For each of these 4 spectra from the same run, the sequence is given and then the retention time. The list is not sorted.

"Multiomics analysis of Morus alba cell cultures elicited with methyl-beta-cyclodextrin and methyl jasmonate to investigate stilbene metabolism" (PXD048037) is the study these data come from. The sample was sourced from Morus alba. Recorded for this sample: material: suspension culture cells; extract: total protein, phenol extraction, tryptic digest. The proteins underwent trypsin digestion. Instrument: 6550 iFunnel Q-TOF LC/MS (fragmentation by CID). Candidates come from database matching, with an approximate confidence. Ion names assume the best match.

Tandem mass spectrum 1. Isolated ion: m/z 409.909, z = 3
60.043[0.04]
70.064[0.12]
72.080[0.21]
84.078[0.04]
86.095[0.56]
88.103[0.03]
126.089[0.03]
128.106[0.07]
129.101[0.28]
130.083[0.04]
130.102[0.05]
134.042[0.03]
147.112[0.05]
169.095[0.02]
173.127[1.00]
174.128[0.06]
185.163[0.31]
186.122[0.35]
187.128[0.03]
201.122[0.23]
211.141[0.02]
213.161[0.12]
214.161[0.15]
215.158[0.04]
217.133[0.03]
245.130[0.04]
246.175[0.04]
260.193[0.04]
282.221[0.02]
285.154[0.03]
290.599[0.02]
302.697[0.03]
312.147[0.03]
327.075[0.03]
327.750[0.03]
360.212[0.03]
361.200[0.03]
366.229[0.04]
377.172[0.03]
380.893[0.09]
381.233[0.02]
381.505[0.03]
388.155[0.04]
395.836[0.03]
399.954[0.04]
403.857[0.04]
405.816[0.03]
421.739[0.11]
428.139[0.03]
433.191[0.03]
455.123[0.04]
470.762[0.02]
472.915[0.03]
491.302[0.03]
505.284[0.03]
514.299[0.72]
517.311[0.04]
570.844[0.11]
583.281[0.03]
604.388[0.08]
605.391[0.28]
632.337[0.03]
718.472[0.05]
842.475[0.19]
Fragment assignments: a2+ = 173.127, y9++ = 514.299, immonium L/I = 86.095, int(GK) = 186.122, y1-H2O+ = 129.101, b2+ = 201.122, y7+ = 842.475, immonium P = 70.064, y10++ = 570.844, y7++ = 421.739, y10+++ = 380.893, a2+ isotope = 174.128, y1+ = 147.112, y1-H2O+ isotope = 130.102, y1-NH3+ = 130.083, y2+ = 260.193, y4+ = 517.311, int(PLDAW) = 583.281, y9-H2O++ = 505.284, y5+ = 632.337, int(PL) = 211.141
Match: SIGKPLDAWLK (high, 99%)
tR = 58.6 min

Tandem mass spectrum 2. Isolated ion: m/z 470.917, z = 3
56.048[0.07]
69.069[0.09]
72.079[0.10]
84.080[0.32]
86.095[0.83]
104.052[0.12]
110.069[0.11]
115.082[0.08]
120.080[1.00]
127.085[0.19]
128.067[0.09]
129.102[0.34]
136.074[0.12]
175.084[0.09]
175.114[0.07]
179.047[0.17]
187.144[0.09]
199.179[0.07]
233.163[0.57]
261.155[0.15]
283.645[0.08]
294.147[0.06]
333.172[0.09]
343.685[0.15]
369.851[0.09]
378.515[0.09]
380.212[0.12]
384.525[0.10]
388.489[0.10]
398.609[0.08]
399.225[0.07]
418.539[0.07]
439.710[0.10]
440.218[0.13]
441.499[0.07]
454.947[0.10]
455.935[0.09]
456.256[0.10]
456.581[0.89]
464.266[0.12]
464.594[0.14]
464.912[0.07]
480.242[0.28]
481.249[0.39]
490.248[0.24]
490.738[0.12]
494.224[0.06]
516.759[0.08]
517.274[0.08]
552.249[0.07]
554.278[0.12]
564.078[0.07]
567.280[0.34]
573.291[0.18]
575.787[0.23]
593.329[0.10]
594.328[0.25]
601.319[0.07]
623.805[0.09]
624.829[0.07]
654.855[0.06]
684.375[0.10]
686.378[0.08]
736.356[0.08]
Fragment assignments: immonium F = 120.080, immonium L/I = 86.095, a2+ = 233.163, y10-NH3++ = 567.280, y9++ = 490.248, y10++ = 575.787, y5+ = 573.291, b2+ = 261.155, immonium Y = 136.074, immonium H = 110.069, y8++ = 439.710, y11-NH3++ = 623.805, y6+ = 736.356, b9++ = 516.759, precursor-H2O+++ = 464.912
Match: FLK(+43.01)TAAYGHFGR (fairly high, 85%)
tR = 44.4 min

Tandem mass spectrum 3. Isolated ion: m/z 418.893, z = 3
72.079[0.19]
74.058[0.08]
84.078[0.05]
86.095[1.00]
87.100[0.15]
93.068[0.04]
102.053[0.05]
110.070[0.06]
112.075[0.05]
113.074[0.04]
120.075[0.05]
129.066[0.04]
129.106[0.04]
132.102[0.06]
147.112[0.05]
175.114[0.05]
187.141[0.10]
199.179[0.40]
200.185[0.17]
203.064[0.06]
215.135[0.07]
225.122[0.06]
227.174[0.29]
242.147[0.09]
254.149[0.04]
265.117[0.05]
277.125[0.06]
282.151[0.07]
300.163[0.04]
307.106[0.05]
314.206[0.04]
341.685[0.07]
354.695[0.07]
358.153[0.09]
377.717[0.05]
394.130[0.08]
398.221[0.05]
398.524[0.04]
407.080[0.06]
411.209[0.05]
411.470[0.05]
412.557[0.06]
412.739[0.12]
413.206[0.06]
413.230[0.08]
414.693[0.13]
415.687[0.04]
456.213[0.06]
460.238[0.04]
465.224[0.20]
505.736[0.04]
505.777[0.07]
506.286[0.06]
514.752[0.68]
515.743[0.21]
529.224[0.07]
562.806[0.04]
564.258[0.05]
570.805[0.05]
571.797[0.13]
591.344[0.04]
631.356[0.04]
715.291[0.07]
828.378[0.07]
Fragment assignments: immonium L/I = 86.095, y9++ = 514.752, a2+ = 199.179, b2+ = 227.174, y8++ = 465.224, immonium V = 72.079, immonium L/I isotope = 87.100, y7++ = 414.693, y6++ = 358.153, y7+ = 828.378, y6+ = 715.291, y4+ = 529.224, immonium H = 110.070, y8-H2O++ = 456.213, y4++ = 265.117, y9-H2O++ = 505.736, int(LVT) = 314.206
Match: LLVTLGEHGC(+57.02)R (high, 98%)
tR = 39.5 min

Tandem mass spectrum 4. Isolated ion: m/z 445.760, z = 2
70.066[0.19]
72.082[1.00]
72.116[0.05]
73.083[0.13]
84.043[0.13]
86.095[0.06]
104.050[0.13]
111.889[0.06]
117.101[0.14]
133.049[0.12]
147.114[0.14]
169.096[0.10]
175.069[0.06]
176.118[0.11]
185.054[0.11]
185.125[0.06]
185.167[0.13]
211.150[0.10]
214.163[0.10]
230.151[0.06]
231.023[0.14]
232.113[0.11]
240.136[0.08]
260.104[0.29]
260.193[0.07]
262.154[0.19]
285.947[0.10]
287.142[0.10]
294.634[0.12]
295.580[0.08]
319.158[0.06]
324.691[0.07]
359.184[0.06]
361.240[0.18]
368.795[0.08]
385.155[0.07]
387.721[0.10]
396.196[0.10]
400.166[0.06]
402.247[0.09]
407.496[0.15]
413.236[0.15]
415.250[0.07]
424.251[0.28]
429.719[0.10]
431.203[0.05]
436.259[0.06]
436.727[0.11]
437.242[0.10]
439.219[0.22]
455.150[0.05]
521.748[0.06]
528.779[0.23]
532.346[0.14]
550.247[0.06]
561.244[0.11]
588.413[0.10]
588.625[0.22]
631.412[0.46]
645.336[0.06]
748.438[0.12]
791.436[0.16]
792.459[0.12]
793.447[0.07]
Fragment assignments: immonium V = 72.082, y5+ = 631.412, b2+ = 260.104, y3+ = 361.240, y6+ = 791.436, y4+ = 532.346, y1+ = 147.114, a2+ = 232.113, precursor-NH3++ = 437.242, y2+ = 260.193, immonium L/I = 86.095, int(C(+57.02)VK(+43.01)) = 431.203
Match: VC(+57.02)VK(+43.01)TLK (fairly high, 90%)
tR = 26.2 min